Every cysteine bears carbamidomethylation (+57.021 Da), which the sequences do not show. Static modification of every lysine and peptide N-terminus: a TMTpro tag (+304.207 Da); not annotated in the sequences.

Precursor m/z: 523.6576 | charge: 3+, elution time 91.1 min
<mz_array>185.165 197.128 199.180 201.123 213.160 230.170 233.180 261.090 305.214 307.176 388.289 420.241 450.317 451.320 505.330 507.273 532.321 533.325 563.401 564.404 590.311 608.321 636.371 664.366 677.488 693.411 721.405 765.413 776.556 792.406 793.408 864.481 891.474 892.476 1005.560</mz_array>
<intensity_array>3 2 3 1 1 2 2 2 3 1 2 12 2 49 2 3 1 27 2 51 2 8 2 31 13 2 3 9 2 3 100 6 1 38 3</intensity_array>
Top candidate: DIMEVILK
Match confidence: very high, 99%
Modifications: only the fixed ones | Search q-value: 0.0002 | Observed mass: 1567.951 Da | Order taken from the database: none
Assigned peaks: 793.41: b4+; 564.40: y2+; 451.32: y1+; 892.48: b5+; 664.37: b3+; 533.33: b2+; 677.49: y3+; 420.24: b1+; 765.41: a4+; 864.48: a5+; 1005.56: b6+; 305.21: whole tag; 185.17: int. VI-CO; 261.09: int. ME; 505.33: a2+; 776.56: y4+; 636.37: a3+; 213.16: int. VI

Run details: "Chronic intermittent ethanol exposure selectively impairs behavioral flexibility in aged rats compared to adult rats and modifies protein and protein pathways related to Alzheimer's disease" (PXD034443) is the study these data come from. Organism(s): Rattus norvegicus. Experimental condition: material: hippocampus; time: aged (70 weeks old at start); tmt mix: ethanol gavage and water gavage rats; fraction: 8. For digestion, trypsin was used. Mass spectrometer: Q Exactive HF.